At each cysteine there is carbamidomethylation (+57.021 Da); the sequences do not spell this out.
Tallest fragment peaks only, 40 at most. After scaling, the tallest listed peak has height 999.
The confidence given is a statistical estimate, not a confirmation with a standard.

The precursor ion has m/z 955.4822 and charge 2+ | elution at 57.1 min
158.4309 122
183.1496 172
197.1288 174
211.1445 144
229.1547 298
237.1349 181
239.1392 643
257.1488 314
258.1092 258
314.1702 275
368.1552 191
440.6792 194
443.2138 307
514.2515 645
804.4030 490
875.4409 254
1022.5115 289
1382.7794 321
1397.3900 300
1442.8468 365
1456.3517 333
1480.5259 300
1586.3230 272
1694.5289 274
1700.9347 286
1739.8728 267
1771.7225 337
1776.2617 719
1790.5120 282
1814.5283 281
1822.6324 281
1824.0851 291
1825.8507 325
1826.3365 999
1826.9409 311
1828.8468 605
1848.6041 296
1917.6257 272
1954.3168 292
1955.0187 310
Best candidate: [+42.0106]-ITGEAFVQFASQELAEK, 40%
Precursor neutral mass: 1908.950 Da
Ion assignments: 229.1547 [a2+] | 239.1392 [b2-H2O+] | 257.1488 [b2+] | 258.1092 [internal-GEA] | 314.1702 [b3+] | 443.2138 [b4+] | 514.2515 [b5+] | 804.4030 [y7+] | 875.4409 [y8+] | 1022.5115 [y9+]

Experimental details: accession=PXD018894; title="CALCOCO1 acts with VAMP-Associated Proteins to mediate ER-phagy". The sample originates from Homo sapiens. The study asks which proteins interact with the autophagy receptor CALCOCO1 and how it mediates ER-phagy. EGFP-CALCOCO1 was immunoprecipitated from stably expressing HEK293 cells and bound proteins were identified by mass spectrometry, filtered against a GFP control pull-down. The sample: strain: Flp-In T-REx HEK293; material: cell lysate; genotype: stable expression of EGFP-CALCOCO1; treatment: bait: EGFP-CALCOCO1; extract: GFP immunoprecipitate. Cleaved with trypsin. Instrument = Q Exactive; fragmentation = HCD.